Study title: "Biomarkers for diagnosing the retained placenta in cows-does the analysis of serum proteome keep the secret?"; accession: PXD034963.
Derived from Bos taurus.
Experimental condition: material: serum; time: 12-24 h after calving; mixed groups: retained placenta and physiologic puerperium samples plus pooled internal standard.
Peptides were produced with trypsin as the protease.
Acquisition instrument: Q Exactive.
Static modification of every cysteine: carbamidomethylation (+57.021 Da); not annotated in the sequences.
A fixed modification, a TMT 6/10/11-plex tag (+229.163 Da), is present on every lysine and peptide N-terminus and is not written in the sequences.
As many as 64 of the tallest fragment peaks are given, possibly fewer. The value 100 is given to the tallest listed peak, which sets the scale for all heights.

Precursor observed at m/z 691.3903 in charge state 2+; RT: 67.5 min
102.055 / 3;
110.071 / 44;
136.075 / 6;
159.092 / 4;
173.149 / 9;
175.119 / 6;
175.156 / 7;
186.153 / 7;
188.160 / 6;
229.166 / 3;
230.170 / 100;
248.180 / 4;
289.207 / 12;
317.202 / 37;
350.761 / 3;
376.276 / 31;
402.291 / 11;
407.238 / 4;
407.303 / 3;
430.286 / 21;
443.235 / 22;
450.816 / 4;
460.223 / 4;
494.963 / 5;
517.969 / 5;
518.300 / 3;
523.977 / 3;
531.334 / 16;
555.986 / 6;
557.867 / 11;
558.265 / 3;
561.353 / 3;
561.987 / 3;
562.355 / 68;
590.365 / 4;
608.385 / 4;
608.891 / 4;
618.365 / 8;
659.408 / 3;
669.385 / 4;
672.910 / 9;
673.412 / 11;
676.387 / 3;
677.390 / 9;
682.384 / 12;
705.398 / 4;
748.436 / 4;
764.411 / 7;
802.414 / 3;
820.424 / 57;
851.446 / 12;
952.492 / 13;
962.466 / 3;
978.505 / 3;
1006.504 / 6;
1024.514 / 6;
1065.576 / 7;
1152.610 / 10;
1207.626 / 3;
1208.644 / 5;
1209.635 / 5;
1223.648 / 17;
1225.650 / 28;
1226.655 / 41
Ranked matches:
- SLTSSDWK	near certain
Modifications: only the fixed ones; Chemical formula: C56[13C]8H102N12[15N]2O19; Calculated mass: 1380.7655 Da; Precursor mass error: +0.4 ppm; Bond coverage: 7 of 7; Cleavage: one end was not made by the enzyme; Stretches of unproven order: none
Annotation:
102.055 / 3 = unassigned;
110.071 / 44 = unassigned;
136.075 / 6 = unassigned;
159.092 / 4 = imm(W);
173.149 / 9 = unassigned;
175.119 / 6 = unassigned;
175.156 / 7 = unassigned;
186.153 / 7 = unassigned;
188.160 / 6 = unassigned;
229.166 / 3 = unassigned;
230.170 / 100 = whole tag;
248.180 / 4 = unassigned;
289.207 / 12 = a1+;
317.202 / 37 = b1+;
350.761 / 3 = unassigned;
376.276 / 31 = y1+;
402.291 / 11 = a2+;
407.238 / 4 = unassigned;
407.303 / 3 = unassigned;
430.286 / 21 = b2+;
443.235 / 22 = unassigned;
450.816 / 4 = unassigned;
460.223 / 4 = unassigned;
494.963 / 5 = unassigned;
517.969 / 5 = unassigned;
518.300 / 3 = unassigned;
523.977 / 3 = unassigned;
531.334 / 16 = b3+;
555.986 / 6 = unassigned;
557.867 / 11 = unassigned;
558.265 / 3 = unassigned;
561.353 / 3 = unassigned;
561.987 / 3 = unassigned;
562.355 / 68 = y2+;
590.365 / 4 = unassigned;
608.385 / 4 = unassigned;
608.891 / 4 = unassigned;
618.365 / 8 = b4+;
659.408 / 3 = unassigned;
669.385 / 4 = unassigned;
672.910 / 9 = unassigned;
673.412 / 11 = unassigned;
676.387 / 3 = unassigned;
677.390 / 9 = unassigned;
682.384 / 12 = precursor-H2O++;
705.398 / 4 = b5+;
748.436 / 4 = unassigned;
764.411 / 7 = y4+;
802.414 / 3 = b6-H2O+;
820.424 / 57 = b6+;
851.446 / 12 = y5+;
952.492 / 13 = y6+;
962.466 / 3 = unassigned;
978.505 / 3 = a7+;
1006.504 / 6 = b7+;
1024.514 / 6 = unassigned;
1065.576 / 7 = y7+;
1152.610 / 10 = unassigned;
1207.626 / 3 = unassigned;
1208.644 / 5 = unassigned;
1209.635 / 5 = unassigned;
1223.648 / 17 = unassigned;
1225.650 / 28 = unassigned;
1226.655 / 41 = unassigned